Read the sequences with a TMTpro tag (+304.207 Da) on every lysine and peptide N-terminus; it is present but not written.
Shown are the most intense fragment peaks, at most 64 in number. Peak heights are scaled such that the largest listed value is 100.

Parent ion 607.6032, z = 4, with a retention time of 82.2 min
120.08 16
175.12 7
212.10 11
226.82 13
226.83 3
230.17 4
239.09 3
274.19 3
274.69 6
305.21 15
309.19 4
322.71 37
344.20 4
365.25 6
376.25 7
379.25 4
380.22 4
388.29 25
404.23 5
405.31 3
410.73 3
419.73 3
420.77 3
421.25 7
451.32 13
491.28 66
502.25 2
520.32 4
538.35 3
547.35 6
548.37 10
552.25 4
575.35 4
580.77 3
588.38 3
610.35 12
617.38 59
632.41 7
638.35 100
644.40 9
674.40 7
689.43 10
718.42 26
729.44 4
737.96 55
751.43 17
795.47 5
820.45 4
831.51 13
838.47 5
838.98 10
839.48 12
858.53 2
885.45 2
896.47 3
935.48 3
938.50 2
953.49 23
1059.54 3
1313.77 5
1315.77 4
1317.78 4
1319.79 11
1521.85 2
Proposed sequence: ADFLSDPNKITPVFVR
Conf.: almost certain
Other contenders: nothing close
Formula: C100[13C]14H181N23[15N]4O30
Explained intensity: 72%
Observed mass: 2426.384 Da
Labelled peaks:
120.08 16 imm F
175.12 7 y1
212.10 11 internal-PN
226.82 13 ?
226.83 3 ?
230.17 4 ?
239.09 3 ?
274.19 3 y2
274.69 6 ?
305.21 15 tag ion
309.19 4 y5(2+)
322.71 37 ?
344.20 4 internal-PVF
365.25 6 ?
376.25 7 b1
379.25 4 ?
380.22 4 ?
388.29 25 ?
404.23 5 y3-17
405.31 3 ?
410.73 3 ?
419.73 3 ?
420.77 3 ?
421.25 7 y3
451.32 13 ?
491.28 66 b2
502.25 2 ?
520.32 4 y4
538.35 3 ?
547.35 6 internal-NK
548.37 10 ?
552.25 4 ?
575.35 4 ?
580.77 3 ?
588.38 3 ?
610.35 12 a3
617.38 59 y5
632.41 7 y8(2+)
638.35 100 b3
644.40 9 internal-PNK
674.40 7 ?
689.43 10 y9(2+)
718.42 26 y6
729.44 4 y10-17(2+)
737.96 55 y10(2+)
751.43 17 b4
795.47 5 y11(2+)
820.45 4 b5-18
831.51 13 y7
838.47 5 b5
838.98 10 y12(2+)
839.48 12 y12(2+) 13C
858.53 2 internal-PNKIT
885.45 2 ?
896.47 3 ?
935.48 3 b6-18
938.50 2 ?
953.49 23 b6
1059.54 3 ?
1313.77 5 ?
1315.77 4 ?
1317.78 4 ?
1319.79 11 ?
1521.85 2 ?

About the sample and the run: The protease here was trypsin. These spectra were measured on Orbitrap Fusion Lumos.